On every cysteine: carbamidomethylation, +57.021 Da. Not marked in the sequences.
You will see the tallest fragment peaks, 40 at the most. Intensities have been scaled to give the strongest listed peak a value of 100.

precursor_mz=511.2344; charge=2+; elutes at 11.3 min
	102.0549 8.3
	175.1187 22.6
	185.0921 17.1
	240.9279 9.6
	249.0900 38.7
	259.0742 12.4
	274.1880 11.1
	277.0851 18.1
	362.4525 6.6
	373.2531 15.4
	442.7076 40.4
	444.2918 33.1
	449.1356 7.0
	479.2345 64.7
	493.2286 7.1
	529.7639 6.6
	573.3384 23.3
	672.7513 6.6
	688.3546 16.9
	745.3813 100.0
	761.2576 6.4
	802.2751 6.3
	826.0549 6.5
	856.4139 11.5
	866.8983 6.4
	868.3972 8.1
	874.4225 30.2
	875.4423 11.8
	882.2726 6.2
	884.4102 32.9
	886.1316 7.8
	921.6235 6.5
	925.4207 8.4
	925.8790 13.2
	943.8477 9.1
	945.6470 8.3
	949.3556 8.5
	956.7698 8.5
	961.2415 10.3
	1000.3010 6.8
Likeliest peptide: M[Oxidation]EGDEAVVR
Match confidence: confident
Next best: none
Molecular formula: C40H68N12O17S
Calculated monoisotopic mass: 1020.4546 Da
Error: -0.4 ppm
Taxon: Homo sapiens
Residues whose order the peaks leave open: none
Fragment matches:
m/z 175.1187: y1
m/z 274.1880: y2
m/z 373.2531: y3
m/z 444.2918: y4
m/z 573.3384: y5
m/z 688.3546: y6
m/z 745.3813: y7
m/z 874.4225: y8
m/z 277.0851: b2
m/z 449.1356: b4
m/z 856.4139: y8-18
m/z 259.0742: b2-18
m/z 249.0900: a2
m/z 479.2345: prec-64^2+
m/z 102.0549: imm. E

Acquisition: Source organism: Homo sapiens. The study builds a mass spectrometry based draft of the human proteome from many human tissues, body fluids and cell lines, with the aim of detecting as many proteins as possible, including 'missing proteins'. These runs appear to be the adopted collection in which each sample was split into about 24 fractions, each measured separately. Fragmentation = HCD.